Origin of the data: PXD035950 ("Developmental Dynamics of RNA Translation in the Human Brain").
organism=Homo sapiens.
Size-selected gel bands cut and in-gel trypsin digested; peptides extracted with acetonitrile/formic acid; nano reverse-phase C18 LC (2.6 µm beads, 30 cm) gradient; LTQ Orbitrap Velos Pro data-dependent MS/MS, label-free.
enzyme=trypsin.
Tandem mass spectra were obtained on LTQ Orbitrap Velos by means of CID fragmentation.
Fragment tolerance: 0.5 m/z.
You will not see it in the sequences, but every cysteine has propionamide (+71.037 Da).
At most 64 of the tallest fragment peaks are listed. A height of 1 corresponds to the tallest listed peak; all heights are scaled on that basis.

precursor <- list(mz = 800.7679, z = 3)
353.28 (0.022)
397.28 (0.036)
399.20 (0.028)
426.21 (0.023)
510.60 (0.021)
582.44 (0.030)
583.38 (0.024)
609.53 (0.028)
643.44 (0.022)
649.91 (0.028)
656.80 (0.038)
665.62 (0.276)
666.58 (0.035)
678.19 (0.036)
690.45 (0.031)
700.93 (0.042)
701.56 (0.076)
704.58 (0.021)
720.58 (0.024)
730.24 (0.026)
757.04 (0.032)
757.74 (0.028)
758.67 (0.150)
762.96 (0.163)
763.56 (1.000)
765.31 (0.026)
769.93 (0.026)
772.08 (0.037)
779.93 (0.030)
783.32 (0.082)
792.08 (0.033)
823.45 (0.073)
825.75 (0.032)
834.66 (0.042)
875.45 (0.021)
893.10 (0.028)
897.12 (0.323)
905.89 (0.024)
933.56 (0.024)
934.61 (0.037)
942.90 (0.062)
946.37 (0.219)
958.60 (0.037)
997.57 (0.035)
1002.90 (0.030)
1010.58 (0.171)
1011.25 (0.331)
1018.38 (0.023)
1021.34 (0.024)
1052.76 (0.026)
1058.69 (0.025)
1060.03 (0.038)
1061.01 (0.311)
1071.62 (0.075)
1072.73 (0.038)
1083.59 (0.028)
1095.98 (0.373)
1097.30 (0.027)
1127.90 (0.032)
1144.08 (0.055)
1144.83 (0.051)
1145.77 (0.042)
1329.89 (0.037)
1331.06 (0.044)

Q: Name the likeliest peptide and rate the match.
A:
1) IPAVEVFEGEPGNKVNLAELFK: 99%

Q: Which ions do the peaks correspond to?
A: 720.58 [y6], 834.66 [y7], 1329.89 [y12], 665.62 [y12^2+], 730.24 [y13^2+], 758.67 [y14^2+], 946.37 [y17^2+], 1010.58 [y18^2+], 1095.98 [y20^2+], 763.56 [y21^3+], 510.60 [b5], 609.53 [b6], 1071.62 [b10], 1127.90 [b21^2+], 1072.73 [b10 isotope]

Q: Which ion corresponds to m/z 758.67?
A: The identity of the m/z 758.67 peak is y14^2+: the last 14 residues (GEPGNKVNLAELFK), charge 2+.

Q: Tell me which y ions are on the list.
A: y6, y7, y12, y13, y14, y17, y18, y20 and y21.

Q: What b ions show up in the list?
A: b5, b6, b10 and b21.